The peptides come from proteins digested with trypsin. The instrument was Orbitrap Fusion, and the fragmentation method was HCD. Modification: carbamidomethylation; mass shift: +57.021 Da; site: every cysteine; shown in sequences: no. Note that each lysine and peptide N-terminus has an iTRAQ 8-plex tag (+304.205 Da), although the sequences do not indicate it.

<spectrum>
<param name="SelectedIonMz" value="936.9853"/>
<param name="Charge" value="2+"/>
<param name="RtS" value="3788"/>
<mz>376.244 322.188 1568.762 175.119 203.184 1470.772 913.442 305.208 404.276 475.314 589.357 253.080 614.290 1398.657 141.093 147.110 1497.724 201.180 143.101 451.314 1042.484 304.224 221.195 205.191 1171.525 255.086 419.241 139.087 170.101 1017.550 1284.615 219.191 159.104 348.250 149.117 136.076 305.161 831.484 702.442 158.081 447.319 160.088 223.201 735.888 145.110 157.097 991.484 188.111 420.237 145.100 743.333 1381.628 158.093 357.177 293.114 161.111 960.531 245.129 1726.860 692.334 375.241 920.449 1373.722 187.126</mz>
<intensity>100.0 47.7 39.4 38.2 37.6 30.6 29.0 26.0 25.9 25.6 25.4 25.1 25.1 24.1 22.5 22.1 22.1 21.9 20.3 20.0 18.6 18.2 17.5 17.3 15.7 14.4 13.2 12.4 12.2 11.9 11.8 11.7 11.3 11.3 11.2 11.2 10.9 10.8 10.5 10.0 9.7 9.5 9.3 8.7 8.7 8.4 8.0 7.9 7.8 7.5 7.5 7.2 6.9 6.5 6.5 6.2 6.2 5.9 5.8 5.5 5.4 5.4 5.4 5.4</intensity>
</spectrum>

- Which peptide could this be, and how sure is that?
  AVNLEEGIEYEFR [99%]

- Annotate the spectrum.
  imm. Y = 136.076, y(1)-NH3 = 158.093, y(1) = 175.119, internal EY = 293.114, y(2)-NH3 = 305.161, y(2) = 322.188, a(1) = 348.250, internal NLE = 357.177, b(1) = 376.244, a(2) = 447.319, b(2) = 475.314, b(3) = 589.357, y(4) = 614.290, b(4) = 702.442, y(5) = 743.333, b(5) = 831.484, y(7) = 913.442, b(6) = 960.531, b(7) = 1017.550, y(8) = 1042.484, y(9) = 1171.525, y(10) = 1284.615, y(11)-NH3 = 1381.628, y(11) = 1398.657, y(12) = 1497.724

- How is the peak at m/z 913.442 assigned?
  Identity of m/z 913.442: y(7) - the last 7 residues (GIEYEFR), charge 1+.